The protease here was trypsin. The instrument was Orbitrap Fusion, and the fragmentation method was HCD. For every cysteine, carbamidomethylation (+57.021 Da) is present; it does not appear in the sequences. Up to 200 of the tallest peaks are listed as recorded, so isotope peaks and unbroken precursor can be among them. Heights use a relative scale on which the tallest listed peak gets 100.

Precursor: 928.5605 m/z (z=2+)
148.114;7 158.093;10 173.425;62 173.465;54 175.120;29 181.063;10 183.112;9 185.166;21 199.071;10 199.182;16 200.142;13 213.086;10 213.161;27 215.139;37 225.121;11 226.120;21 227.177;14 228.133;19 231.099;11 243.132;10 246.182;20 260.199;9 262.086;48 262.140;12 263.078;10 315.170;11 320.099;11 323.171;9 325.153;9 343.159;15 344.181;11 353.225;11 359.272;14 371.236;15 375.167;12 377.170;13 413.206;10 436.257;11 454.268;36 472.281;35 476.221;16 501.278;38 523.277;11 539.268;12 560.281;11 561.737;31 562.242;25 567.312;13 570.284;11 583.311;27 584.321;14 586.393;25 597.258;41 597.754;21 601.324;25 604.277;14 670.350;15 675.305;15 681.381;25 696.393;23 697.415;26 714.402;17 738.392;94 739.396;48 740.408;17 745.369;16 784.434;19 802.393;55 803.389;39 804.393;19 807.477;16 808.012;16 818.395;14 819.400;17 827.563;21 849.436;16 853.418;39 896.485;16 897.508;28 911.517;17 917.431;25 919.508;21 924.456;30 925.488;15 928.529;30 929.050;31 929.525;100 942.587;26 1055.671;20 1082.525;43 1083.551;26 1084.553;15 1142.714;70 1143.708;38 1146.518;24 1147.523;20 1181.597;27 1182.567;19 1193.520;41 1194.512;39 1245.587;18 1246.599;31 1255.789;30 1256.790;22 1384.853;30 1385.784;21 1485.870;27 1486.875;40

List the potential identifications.
ELKTEISIDKINLLVK, probability 99%

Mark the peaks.
a2 215.14 | b2-H2O 225.12 | b2 243.13 | y2 246.18 | int. TEI 344.18 | b3-H2O 353.23 | y3 359.27 | b3 371.24 | b4-H2O 454.27 | b4 472.28 | b5-H2O 583.31 | y5 586.39 | b5 601.32 | b6-H2O 696.39 | b6 714.40 | y7 827.56 | b8-NH3 897.51 | y8 942.59 | y9 1055.67 | y10 1142.71 | y10 M+1 1143.71 | y11 1255.79 | y11 M+1 1256.79 | y12 1384.85 | y13 1485.87 | y13 M+1 1486.88